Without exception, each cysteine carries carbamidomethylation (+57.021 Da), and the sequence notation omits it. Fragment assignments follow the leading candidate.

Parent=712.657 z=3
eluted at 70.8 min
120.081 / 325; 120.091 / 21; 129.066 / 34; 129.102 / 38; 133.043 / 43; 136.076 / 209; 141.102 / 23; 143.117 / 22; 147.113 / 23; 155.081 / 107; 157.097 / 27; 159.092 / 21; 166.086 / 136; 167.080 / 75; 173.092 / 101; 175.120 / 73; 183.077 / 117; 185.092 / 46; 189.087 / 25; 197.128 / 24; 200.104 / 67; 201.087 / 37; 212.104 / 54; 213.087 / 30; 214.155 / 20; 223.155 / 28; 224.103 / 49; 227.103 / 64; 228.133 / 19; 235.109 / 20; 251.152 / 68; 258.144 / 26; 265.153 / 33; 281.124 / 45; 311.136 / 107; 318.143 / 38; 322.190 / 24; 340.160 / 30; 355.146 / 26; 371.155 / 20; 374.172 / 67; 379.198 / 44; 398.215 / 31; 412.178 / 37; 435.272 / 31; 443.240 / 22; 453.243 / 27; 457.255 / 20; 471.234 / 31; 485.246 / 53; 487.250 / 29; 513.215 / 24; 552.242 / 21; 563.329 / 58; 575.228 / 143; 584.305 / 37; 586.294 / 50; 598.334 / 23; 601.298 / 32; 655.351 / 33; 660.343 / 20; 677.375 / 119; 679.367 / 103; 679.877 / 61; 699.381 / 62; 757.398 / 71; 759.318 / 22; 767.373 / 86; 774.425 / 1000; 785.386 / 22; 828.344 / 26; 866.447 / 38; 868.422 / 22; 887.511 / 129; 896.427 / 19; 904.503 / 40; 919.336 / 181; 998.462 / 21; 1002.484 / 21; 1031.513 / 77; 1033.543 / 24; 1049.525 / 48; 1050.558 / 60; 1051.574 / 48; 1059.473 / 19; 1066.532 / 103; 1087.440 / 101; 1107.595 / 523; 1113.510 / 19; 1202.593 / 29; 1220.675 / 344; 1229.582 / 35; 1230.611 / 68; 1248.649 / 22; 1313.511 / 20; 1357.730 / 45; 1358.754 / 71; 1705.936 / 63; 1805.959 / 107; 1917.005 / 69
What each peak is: imm F (120.081), imm C(cam) (133.043), imm Y (136.076), y1 (166.086), y2 (265.153), b3 (318.143), b5 (575.228), b7 (759.318), b8 (919.336), y10-H2O (1031.513), y10 (1049.525), b10 (1087.440), b12 (1313.511)
Interpretation: YGPPCPSCPAPEFLGGPSVF
Est. probability: 90%
Chemical formula: C98H138N22O28S2
Bonds covered: 8 of 19
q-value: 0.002
Protein match: Immunoglobulin heavy constant gamma 4 (IGHG4, P01861)
Observed mass: 2134.949 Da
Peptide ends: one end was not made by the enzyme
Residues whose order the peaks leave open: Y1-P3, P4-C5, P6-S7, P9-A10, P11-E12, F13-S18

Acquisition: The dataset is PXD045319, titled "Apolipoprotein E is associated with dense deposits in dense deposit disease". Taxon: Homo sapiens. Sample conditions: material: laser-microdissected glomeruli (FFPE kidney biopsy). Proteolytic enzyme: trypsin.